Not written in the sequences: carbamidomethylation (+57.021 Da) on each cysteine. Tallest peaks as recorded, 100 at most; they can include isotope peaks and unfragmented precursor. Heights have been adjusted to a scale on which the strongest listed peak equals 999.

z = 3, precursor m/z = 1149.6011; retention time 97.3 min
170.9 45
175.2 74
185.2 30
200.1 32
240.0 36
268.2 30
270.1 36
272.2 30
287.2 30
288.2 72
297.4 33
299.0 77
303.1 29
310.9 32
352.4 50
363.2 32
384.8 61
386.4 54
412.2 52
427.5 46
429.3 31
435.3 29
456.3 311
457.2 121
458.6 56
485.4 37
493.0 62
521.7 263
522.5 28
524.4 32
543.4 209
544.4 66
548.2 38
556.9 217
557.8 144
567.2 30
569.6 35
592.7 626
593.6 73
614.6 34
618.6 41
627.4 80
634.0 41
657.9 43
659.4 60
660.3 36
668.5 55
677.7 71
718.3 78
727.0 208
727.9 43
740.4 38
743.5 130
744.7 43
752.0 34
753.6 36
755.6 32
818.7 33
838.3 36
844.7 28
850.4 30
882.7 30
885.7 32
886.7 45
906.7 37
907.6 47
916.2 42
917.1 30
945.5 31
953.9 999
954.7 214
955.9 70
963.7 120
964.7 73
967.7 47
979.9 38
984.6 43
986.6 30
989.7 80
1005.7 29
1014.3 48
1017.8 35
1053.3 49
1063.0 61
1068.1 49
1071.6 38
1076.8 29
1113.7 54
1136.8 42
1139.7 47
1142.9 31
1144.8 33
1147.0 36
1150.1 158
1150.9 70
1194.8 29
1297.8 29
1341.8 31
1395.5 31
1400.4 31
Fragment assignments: y1 = 175.2, y2 = 288.2, y4 = 456.3, y5 = 543.4, y7 = 743.5, y9 = 963.7, y18++ = 953.9, b2 = 200.1, b4 = 386.4, b10 = 984.6, b12++ = 556.9, b13++ = 592.7, y4 13C = 457.2, y5 13C = 544.4, y7 13C = 744.7, y9 13C = 964.7
Peptide call: QAVSQANSVVGAASTVAPPSYLTNAVGYSLSPALR
Estimated confidence: 90%
Molecular formula: C151H244N42O50
Protein match: Porin (KEC54_17605, A0A1P8QSD2)
Position in protein: 449-483
Species: Methylorubrum extorquens
Measured neutral mass: 3445.781 Da
Stretches of unproven order: Q1-A2, V3-S4, Q5-V10, G11-A12, S14-A17, P18-V26, G27-Y28, S29-L30, P32-A33

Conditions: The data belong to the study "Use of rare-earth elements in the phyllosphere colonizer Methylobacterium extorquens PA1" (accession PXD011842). In terms of species, the sample is from Methylorubrum extorquens PA1. Protein cleavage by trypsin. Acquisition: HCD on Orbitrap Fusion. Fragment masses are of low resolution, good to about 0.5 m/z.